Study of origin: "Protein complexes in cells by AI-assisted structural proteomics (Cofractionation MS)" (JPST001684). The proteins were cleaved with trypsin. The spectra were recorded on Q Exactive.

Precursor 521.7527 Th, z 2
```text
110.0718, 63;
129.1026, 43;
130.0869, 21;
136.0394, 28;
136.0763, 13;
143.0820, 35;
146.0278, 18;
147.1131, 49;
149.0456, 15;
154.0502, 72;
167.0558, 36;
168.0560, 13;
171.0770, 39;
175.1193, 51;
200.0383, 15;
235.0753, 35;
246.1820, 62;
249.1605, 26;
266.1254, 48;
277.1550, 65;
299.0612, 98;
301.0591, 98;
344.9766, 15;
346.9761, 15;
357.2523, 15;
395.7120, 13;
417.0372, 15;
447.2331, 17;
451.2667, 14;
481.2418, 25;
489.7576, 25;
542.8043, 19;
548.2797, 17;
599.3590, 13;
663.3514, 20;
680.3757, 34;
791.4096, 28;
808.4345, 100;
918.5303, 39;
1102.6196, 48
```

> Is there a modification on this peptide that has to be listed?
Affirmative: oxidation on M2.

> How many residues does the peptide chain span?
Number of residues: 8.

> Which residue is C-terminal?
Arginine (R)

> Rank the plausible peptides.
SM[Oxidation]QQTYIR (very high)

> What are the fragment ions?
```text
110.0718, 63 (?);
129.1026, 43 (?);
130.0869, 21 (?);
136.0394, 28 (?);
136.0763, 13 (imm(Y));
143.0820, 35 (?);
146.0278, 18 (?);
147.1131, 49 (?);
149.0456, 15 (?);
154.0502, 72 (?);
167.0558, 36 (?);
168.0560, 13 (?);
171.0770, 39 (b2-CH4SO);
175.1193, 51 (y1);
200.0383, 15 (?);
235.0753, 35 (b2);
246.1820, 62 (?);
249.1605, 26 (?);
266.1254, 48 (?);
277.1550, 65 (?);
299.0612, 98 (?);
301.0591, 98 (?);
344.9766, 15 (?);
346.9761, 15 (?);
357.2523, 15 (?);
395.7120, 13 (y6-H2O^2);
417.0372, 15 (?);
447.2331, 17 (?);
451.2667, 14 (y3);
481.2418, 25 (?);
489.7576, 25 (precursor-CH4SO^2);
542.8043, 19 (?);
548.2797, 17 (?);
599.3590, 13 (?);
663.3514, 20 (y5-NH3);
680.3757, 34 (y5);
791.4096, 28 (y6-NH3);
808.4345, 100 (y6);
918.5303, 39 (?);
1102.6196, 48 (?)
```

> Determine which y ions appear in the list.
y1, y3, y5 and y6.

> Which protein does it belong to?
Uncharacterized ABC transporter ATP-binding protein YfmR (yfmR, O06476), residues 432 to 439.